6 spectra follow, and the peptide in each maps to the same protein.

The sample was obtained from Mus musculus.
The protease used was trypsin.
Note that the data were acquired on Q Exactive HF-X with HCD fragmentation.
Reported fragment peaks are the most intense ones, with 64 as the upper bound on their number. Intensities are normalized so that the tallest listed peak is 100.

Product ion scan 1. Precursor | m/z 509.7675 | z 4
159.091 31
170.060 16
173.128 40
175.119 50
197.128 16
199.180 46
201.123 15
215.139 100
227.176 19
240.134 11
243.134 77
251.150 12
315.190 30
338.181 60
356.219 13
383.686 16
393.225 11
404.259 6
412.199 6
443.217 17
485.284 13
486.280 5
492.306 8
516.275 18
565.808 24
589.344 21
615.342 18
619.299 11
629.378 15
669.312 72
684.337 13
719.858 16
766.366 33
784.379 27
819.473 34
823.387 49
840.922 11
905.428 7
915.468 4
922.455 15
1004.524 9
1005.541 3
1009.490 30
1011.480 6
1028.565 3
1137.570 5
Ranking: {"IELLEATEKSVGPPEMHR": "99%"}
Ion assignments: y1 (175.119), internal LL-CO (199.180), a2 (215.139), internal LL (227.176), b2 (243.134), b3 (356.219), y6++ (383.686), y7++ (412.199), y3 (443.217), y5 (669.312), y12++ (684.337), y13++ (719.858), y6 (766.366), y14++ (784.379), y7 (823.387), y15++ (840.922), y8-NH3 (905.428), y8 (922.455), y9 (1009.490)

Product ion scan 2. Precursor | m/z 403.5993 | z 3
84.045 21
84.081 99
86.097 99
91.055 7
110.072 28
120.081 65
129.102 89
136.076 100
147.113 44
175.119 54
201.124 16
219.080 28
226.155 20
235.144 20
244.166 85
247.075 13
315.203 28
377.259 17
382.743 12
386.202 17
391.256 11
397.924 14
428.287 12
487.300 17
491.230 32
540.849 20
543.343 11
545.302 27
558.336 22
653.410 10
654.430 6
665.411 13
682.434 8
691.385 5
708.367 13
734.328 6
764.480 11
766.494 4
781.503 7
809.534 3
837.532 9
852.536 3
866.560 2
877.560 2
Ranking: {"KLRVNAVIAPK": "99%"}
Ion assignments: imm. K-NH3 (84.081), imm. L/I (86.097), y1-H2O (129.102), y1 (147.113), y2-H2O (226.155), y2 (244.166), y3 (315.203), b7-NH3++ (382.743), b7++ (391.256), prec-NH3+++ (397.924), y4 (428.287), y10++ (540.849), b6-NH3 (665.411), b6 (682.434), b7-NH3 (764.480), b7 (781.503), b8-NH3 (877.560)

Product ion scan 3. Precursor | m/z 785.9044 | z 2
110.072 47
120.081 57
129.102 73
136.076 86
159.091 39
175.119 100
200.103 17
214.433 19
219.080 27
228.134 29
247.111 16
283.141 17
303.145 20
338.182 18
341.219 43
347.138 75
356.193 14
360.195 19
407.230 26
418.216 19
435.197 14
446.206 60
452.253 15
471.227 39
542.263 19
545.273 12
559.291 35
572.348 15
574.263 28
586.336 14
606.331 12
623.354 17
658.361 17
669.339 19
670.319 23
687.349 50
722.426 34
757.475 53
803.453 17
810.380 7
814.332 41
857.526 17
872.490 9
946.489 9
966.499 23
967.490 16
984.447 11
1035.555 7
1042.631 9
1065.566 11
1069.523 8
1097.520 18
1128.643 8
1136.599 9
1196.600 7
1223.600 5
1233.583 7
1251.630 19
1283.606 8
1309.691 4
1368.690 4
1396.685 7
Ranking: {"YRDTYDAVLWLR": "99%"}
Ion assignments: imm. Y (136.076), imm. W (159.091), y1 (175.119), b2-NH3 (303.145), b3 (435.197), y6 (757.475), b6 (814.332), y7 (872.490), b8 (984.447), y8 (1035.555), a9 (1069.523), b9 (1097.520), y9 (1136.599), y10 (1251.630), b10 (1283.606), a11 (1368.690), b11 (1396.685)

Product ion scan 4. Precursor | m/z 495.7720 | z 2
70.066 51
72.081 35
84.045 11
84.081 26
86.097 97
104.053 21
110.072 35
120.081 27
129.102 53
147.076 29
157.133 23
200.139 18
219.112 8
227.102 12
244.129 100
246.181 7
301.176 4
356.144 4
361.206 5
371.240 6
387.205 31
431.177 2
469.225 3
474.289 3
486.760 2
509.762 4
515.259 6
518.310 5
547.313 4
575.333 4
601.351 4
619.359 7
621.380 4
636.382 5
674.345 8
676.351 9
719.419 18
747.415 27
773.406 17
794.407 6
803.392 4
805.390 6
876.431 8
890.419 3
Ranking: {"RITFTQPQ": "98%"}
Ion assignments: imm. P (70.066), imm. Q-NH3 (84.045), imm. L/I (86.097), imm. F (120.081), y1 (147.076), y2-NH3 (227.102), y2 (244.129), b5-H2O++ (301.176), b3 (371.240), b4 (518.310), b5-H2O (601.351), b5 (619.359), a6 (719.419), b6 (747.415)

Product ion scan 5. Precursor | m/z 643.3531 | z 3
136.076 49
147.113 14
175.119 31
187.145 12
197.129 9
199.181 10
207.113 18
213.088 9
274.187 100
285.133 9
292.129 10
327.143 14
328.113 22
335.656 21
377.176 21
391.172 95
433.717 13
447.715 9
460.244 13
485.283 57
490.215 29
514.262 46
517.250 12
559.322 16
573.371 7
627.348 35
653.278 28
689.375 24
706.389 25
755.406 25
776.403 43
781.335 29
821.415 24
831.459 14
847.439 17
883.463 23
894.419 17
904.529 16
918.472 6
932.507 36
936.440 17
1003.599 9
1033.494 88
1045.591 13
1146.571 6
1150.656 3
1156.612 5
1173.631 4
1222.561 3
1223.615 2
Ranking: {"REVEIQQLTEELQGKK": "99%"}
Ion assignments: y1 (147.113), b4 (514.262), y5 (573.371), b5 (627.348), b6 (755.406), y7 (831.459), b7 (883.463), y8 (932.507), y9 (1045.591), y10-NH3 (1156.612)

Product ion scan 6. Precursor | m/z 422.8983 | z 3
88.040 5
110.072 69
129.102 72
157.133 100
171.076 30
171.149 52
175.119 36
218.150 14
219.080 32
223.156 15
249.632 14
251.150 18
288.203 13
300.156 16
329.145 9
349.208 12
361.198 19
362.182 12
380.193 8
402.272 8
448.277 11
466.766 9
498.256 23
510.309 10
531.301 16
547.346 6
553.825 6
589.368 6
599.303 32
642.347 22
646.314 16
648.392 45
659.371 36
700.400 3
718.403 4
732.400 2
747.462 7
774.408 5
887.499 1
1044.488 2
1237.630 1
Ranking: {"HLELKDNELR": "99%"}
Ion assignments: imm. D (88.040), imm. H (110.072), y1 (175.119), a2 (223.156), b2 (251.150), y2 (288.203), b3-H2O (362.182), b3 (380.193), y5 (646.314), y6 (774.408), y7 (887.499)
Probable co-eluting peptide: VVTVVTTK/2 at m/z 423.77, with y3 (349.208), y4 (448.277), y5 (547.346), y6 (648.392), y7 (747.462)

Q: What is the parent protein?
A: Structural maintenance of chromosomes protein 5 (Smc5, Q8CG46).

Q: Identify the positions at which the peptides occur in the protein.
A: IELLEATEKSVGPPEMHR (193-210), YRDTYDAVLWLR (460-471), KLRVNAVIAPK (532-542), HLELKDNELR (682-691), REVEIQQLTEELQGKK (896-911), RITFTQPQ (1094-1101).

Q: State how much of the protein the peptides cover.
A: Of the 1101 residues in the protein, the peptides cover 75, or 7%.